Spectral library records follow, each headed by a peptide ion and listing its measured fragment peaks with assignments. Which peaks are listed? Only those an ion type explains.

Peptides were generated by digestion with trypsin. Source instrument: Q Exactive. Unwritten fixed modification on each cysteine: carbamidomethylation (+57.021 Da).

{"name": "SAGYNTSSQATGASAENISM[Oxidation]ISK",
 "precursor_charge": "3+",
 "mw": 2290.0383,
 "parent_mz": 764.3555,
 "data": [[101.071, 23, "Q immonium"], [102.055, 5, "E immonium"], [129.066, 11, "int. AG"], [129.102, 18, "y1-H2O"], [130.087, 7, "y1-NH3"], [131.082, 100, "a2"], [136.076, 77, "Y immonium"], [141.066, 8, "b2-H2O"], [147.113, 23, "y1"], [155.082, 5, "int. AT-H2O"], [159.076, 75, "b2"], [173.093, 7, "int. AT"], [193.098, 40, "int. GY-CO"], [198.088, 9, "b3-H2O"], [201.088, 8, "int. AE"], [216.099, 76, "b3"], [221.091, 8, "int. GY"], [234.145, 56, "y2"], [235.075, 12, "int. SM[Oxidation]"], [244.090, 6, "int. EN"], [315.127, 5, "int. AEN"], [347.229, 12, "y3"], [348.159, 9, "int. ISM[Oxidation]"], [351.165, 10, "a4"], [361.151, 10, "b4-H2O"], [379.162, 8, "b4"], [430.267, 6, "y4-CH4SO"], [494.267, 11, "y4"], [517.302, 41, "y5-CH4SO"], [576.238, 10, "b6-H2O"], [581.301, 58, "y5"], [630.382, 12, "y6-CH4SO"], [663.276, 6, "b7-H2O"], [808.418, 35, "y7"], [873.472, 12, "y8-CH4SO"], [919.453, 6, "y8-H2O"], [937.466, 14, "y8"], [1095.527, 38, "y10"]]}
Confidence: very high, 99%

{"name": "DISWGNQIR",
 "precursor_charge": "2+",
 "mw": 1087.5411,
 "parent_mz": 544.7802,
 "data": [[101.071, 4, "Q immonium"], [112.087, 2, "R-NH3 immonium"], [158.093, 3, "y1-NH3"], [159.092, 24, "W immonium"], [175.120, 19, "y1"], [201.124, 100, "a2"], [229.119, 14, "b2"], [242.150, 2, "int. QI"], [243.110, 1, "int. NQ"], [246.124, 14, "int. SW-CO"], [274.120, 8, "int. SW"], [288.204, 3, "y2"], [298.141, 2, "b3-H2O"], [300.131, 4, "int. GNQ"], [316.151, 3, "b3"], [399.238, 2, "y3-NH3"], [413.212, 1, "int. GNQI"], [416.264, 2, "y3"], [513.280, 3, "y4-NH3"], [530.307, 5, "y4"], [570.301, 5, "y5-NH3"], [587.329, 64, "y5"], [756.381, 6, "y6-NH3"], [773.406, 26, "y6"], [842.432, 1, "y7-H2O"], [843.414, 3, "y7-NH3"], [860.437, 65, "y7"]]}
Confidence: very high, 99%

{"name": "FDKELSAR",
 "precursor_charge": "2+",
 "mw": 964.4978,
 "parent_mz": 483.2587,
 "data": [[120.081, 92, "F immonium"], [158.093, 9, "y1-NH3"], [175.120, 32, "y1"], [229.131, 4, "y2-NH3"], [235.108, 12, "a2"], [244.130, 9, "int. DK"], [333.188, 8, "y3"], [352.211, 7, "y6++"], [446.272, 44, "y4"], [557.302, 5, "y5-H2O"], [575.317, 100, "y5"], [703.409, 30, "y6"]]}
Confidence: very high, 99%